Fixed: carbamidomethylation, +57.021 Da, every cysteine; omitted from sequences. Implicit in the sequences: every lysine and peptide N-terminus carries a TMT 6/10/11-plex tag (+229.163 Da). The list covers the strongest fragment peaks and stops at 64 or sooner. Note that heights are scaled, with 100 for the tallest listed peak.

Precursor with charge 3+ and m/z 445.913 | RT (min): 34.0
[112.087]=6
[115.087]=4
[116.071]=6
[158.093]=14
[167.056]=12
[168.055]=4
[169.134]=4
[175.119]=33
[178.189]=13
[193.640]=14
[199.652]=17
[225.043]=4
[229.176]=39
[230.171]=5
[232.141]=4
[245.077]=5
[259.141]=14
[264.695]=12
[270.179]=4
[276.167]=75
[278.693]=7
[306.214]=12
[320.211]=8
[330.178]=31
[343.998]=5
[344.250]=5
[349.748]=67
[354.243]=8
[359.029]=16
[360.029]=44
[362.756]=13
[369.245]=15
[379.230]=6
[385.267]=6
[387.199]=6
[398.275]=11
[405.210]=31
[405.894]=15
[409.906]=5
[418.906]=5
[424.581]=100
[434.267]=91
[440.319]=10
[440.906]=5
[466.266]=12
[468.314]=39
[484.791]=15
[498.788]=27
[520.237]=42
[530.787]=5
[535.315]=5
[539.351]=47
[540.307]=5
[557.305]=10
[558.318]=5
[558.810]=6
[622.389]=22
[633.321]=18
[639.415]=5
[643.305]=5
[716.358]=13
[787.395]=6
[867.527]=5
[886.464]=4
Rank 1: RVAM[+15.9949]IDETR
Conf.: firm, 99%
Modifications: oxidation on M4
Monoisotopic mass: 1334.7179 Da
Explained intensity: 45%
Backbone bonds with an ion: 7 of 8
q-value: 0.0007
Protein's organism: Homo sapiens
Stretches of unproven order: V2-A3
Identified fragments:
mz,ion
112.087,imm R-NH3
158.093,y1-NH3
175.119,y1
193.640,b1++
230.171,cleaved tag
259.141,y2-NH3
270.179,b3-NH3++
276.167,y2
278.693,b3++
387.199,y3-H2O
405.210,y3
424.581,parent-CH4SO+++
466.266,b6++
468.314,b2-NH3
520.237,y4
530.787,b7++
539.351,b3-NH3
633.321,y5
639.415,b4-CH4SO
716.358,y6-CH4SO
787.395,y7-CH4SO
867.527,b6-CH4SO
886.464,y8-CH4SO

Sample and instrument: This one is from Homo sapiens. Cleavage enzyme: trypsin. Spectra were acquired by HCD fragmentation; the instrument was Q Exactive.